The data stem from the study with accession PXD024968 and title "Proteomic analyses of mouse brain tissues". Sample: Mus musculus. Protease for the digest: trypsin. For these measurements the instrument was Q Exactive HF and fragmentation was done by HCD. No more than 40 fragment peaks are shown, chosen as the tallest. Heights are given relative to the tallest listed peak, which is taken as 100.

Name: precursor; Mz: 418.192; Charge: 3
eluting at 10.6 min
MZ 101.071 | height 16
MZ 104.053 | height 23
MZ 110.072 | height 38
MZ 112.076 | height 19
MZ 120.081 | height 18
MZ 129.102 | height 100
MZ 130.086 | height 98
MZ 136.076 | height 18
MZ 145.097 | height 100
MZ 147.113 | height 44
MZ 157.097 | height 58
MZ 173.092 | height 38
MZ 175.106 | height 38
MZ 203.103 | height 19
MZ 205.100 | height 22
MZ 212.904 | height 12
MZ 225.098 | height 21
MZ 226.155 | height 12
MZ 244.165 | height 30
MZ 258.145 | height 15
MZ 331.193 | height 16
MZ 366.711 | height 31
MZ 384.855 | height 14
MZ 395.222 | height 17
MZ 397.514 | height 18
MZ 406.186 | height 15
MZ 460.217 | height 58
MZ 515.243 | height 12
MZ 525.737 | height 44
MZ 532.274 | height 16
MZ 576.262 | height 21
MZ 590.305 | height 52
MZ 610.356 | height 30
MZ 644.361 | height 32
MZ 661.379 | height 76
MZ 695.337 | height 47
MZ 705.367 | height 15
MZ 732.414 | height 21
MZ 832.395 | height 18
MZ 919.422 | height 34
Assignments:
y1 +K 147.113
y4 +QQE 532.274
y5 +Y 695.337
y6 +H 832.395
y7 +S 919.422
y7++ 460.217
y8++ +M 525.737
y9++ +T 576.262
b2 +TT 203.103
y1-H2O 129.102
y1-NH3 130.086
y2-H2O 258.145
y4-NH3 515.243
a2 175.106
internal SH 225.098
immonium Q 101.071
immonium M 104.053
immonium H 110.072
immonium Y 136.076
Possible peptides:
#1 TTMSHYQQEK [confident, 99%]
PTMs: none | Formula: C52H81N15O19S | Calculated monoisotopic mass: 1251.5554 Da | Backbone bonds with an ion: 7 of 9 | Source protein: Myomesin-1 (Myom1, Q62234) | Taxon: Mus musculus | Neutral mass: 1251.554 Da | Residues the ladder does not order: Q7-E9